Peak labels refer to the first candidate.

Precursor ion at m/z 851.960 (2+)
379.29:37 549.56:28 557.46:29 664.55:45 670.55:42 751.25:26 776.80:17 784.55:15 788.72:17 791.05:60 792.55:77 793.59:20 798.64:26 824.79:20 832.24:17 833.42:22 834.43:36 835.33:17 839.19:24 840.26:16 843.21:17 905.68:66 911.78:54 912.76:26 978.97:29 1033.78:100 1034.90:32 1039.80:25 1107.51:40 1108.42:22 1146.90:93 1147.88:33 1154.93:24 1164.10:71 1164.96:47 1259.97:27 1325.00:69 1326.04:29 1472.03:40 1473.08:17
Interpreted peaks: y3+ 379.29; y5+ 549.56; y6+ 664.55; y7+ 792.55; y8+ 905.68; y9+ 1033.78; y10+ 1146.90; y11+ 1259.97; y13++ 751.25; b5+ 557.46; b6+ 670.55; b7+ 798.64; b8+ 911.78; b9+ 1039.80; b10+ 1154.93; b12+ 1325.00; b13+ 1472.03; p-H2O++ 843.21; y7+ isotope 793.59; b8+ isotope 912.76; y9+ isotope 1034.90; y10+ isotope 1147.88; b12+ isotope 1326.04; b13+ isotope 1473.08
Interpretation: DSQLLLQLQDGIFGR, probability 0.99
Formula: C75H123N21O24 | Monoisotopic mass: 1701.9050 Da | Share of listed intensity explained: 68% | Backbone bonds with an ion: 10 of 14 | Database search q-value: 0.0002 | Protein: Sucrose synthase (SUS, D8S781) | Location: 61-75 | Protein's organism: Selaginella moellendorffii | Residues the ladder does not order: D1-S2, Q3-L4, G11-I12, G14-R15

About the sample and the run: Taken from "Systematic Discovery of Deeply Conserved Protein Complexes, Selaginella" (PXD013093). Sample origin: Selaginella moellendorffii. Co-fractionation mass spectrometry of a native protein extract from the spike moss Selaginella moellendorffii to discover conserved protein complexes. One extract from green tissue was separated by size exclusion chromatography and by a triple-column ion exchange series, and each fraction was analysed by LC-MS/MS. The sample: run type: fraction series; material: green tissue; extract: native protein extract, size exclusion chromatography; fraction: SEC fraction 23. Digestion was done with trypsin. The mass spectrometer used for acquisition was Orbitrap Fusion Lumos. Fragment m/z values are accurate only to about 0.5.